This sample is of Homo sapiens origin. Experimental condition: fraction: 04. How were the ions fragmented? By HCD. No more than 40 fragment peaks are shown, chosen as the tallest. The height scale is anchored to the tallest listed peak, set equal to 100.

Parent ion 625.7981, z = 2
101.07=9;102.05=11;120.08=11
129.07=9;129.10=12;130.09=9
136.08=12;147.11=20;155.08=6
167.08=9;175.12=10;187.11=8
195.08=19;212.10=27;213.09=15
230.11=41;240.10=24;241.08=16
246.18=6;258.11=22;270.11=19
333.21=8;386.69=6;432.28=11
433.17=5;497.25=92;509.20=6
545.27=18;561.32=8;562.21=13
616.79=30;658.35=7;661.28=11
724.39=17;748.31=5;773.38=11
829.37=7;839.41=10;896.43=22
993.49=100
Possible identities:
  QEPGDYEVSVK | 99%
Mods: none | Calculated monoisotopic mass: 1249.5826 Da | Cleavages seen: 9 of 10 | Protein: Filamin-A (FLNA, P21333) | Species: Homo sapiens
Interpreted peaks:
101.07=9 (a1);102.05=11 (imm E);120.08=11 (unassigned)
129.07=9 (unassigned);129.10=12 (y1-H2O);130.09=9 (y1-NH3)
136.08=12 (imm Y);147.11=20 (y1);155.08=6 (internal PG)
167.08=9 (unassigned);175.12=10 (unassigned);187.11=8 (internal VS)
195.08=19 (unassigned);212.10=27 (unassigned);213.09=15 (unassigned)
230.11=41 (a2);240.10=24 (b2-H2O);241.08=16 (b2-NH3)
246.18=6 (y2);258.11=22 (b2);270.11=19 (internal PGD)
333.21=8 (y3);386.69=6 (unassigned);432.28=11 (y4)
433.17=5 (internal PGDY);497.25=92 (y9++);509.20=6 (b5-H2O)
545.27=18 (unassigned);561.32=8 (y5);562.21=13 (internal PGDYE)
616.79=30 (parent-H2O++);658.35=7 (unassigned);661.28=11 (internal PGDYEV)
724.39=17 (y6);748.31=5 (unassigned);773.38=11 (unassigned)
829.37=7 (unassigned);839.41=10 (y7);896.43=22 (y8)
993.49=100 (y9)